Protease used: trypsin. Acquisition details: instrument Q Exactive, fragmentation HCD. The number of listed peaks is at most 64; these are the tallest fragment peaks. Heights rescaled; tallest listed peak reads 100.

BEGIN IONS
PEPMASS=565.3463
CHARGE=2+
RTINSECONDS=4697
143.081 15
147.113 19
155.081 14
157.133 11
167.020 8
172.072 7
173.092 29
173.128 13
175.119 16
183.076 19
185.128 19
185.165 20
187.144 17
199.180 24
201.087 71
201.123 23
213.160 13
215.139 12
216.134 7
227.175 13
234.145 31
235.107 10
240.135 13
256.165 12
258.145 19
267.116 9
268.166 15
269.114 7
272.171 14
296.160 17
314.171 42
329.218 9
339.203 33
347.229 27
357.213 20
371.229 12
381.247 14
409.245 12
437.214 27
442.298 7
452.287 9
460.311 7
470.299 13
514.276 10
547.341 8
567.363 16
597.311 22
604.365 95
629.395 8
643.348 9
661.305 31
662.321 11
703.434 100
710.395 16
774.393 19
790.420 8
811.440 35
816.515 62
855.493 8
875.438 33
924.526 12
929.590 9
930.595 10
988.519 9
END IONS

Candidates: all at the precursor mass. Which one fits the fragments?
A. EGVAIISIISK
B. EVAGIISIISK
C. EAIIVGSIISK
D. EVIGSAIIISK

Choice C, EAIIVGSIISK. b and y ions matched in the spectrum: 5 for A, 5 for B, 10 for C and 4 for D.

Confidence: 0.99
Assigned peaks: 147.113 [y1], 157.133 [internal-AI-CO], 173.092 [a2], 173.128 [internal-SI-CO], 183.076 [b2-H2O], 185.128 [internal-AI], 185.165 [internal-IV-CO], 199.180 [internal-II-CO], 201.087 [b2], 201.123 [internal-SI], 213.160 [internal-IV], 216.134 [y2-H2O], 227.175 [internal-II], 234.145 [y2], 240.135 [internal-GSI-H2O], 258.145 [internal-GSI], 296.160 [b3-H2O], 314.171 [b3], 329.218 [y3-H2O], 347.229 [y3], 357.213 [internal-IVGS], 371.229 [internal-GSII], 409.245 [b4-H2O], 442.298 [y4-H2O], 460.311 [y4], 547.341 [y5], 604.365 [y6], 703.434 [y7], 816.515 [y8]